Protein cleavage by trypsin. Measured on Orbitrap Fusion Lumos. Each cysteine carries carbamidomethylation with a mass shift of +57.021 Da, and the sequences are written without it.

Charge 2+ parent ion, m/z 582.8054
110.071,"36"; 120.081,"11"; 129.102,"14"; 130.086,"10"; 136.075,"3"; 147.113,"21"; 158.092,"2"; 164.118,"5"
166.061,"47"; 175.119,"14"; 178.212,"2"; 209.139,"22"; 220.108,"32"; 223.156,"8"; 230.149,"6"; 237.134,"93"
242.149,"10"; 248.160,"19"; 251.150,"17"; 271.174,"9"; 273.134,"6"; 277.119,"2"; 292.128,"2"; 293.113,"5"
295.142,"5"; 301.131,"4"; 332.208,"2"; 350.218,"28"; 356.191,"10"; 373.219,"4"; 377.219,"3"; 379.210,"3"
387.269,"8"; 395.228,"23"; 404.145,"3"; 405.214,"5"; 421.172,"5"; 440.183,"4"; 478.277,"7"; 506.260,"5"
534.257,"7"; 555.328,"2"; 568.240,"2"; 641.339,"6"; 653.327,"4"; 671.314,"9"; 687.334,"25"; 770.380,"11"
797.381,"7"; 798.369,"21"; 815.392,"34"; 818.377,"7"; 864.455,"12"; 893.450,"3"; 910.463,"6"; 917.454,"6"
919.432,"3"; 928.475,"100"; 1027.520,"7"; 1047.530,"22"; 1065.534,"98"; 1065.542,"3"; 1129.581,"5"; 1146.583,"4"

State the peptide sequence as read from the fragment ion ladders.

Precursor m/z 582.8054, charge 2+, neutral mass 1163.596 Da.

Series: y; read from: C-terminus; start: water plus a proton (19.018):
y1 147.113: +128.095 = K
y2 248.160: +101.047 = T
y3 395.228: +147.068 = F
y5 687.334: +292.106 = a gap, perhaps E + Y
y6 815.392: +128.058 = Q
y7 928.475: +113.083 = L/I
y8 1065.534: +137.059 = H
Subtract the last y ion from the whole peptide (MH+): 99.07 = V

The b series goes from the N-terminus, and its starting value is a proton (1.007):
b2 237.134: +236.127 = a gap, perhaps H + V
b3 350.218: +113.084 = L/I
b4 478.277: +128.059 = Q
b5 641.339: +163.062 = Y
b6 770.380: +129.041 = E
b7 917.454: +147.074 = F
What is left from the last b ion to MH+ less water: 229.14 = a gap, perhaps K + T

The peptide assignment is VHLQYEFTK, for which the calculated mass is 1163.598 Da. The masses do not tell L from I, so that choice is not read from the ladders.

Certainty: high, 99%
Peaks accounted for: y1 (147.11), y2 (248.16), y3 (395.23), y5 (687.33), y6 (815.39), y7 (928.48), y8 (1065.53), b2 (237.13), b3 (350.22), b4 (478.28), b5 (641.34), b6 (770.38), b7 (917.45), y1-H2O (129.10), y1-NH3 (130.09), y2-H2O (230.15), y3-H2O (377.22), y4-H2O (506.26), y6-H2O (797.38), y6-NH3 (798.37), y7-H2O (910.46), y8-H2O (1047.53), b3-H2O (332.21), a2 (209.14), int(HL-CO) (223.16), int(LQ) (242.15), int(HL) (251.15), int(EF) (277.12), int(QY) (292.13), int(YE) (293.11), int(HLQ) (379.21), int(LQY) (405.21), int(QYE) (421.17), int(YEF) (440.18), int(LQYE) (534.26), int(QYEF) (568.24), H immonium (110.07), F immonium (120.08), Y immonium (136.08)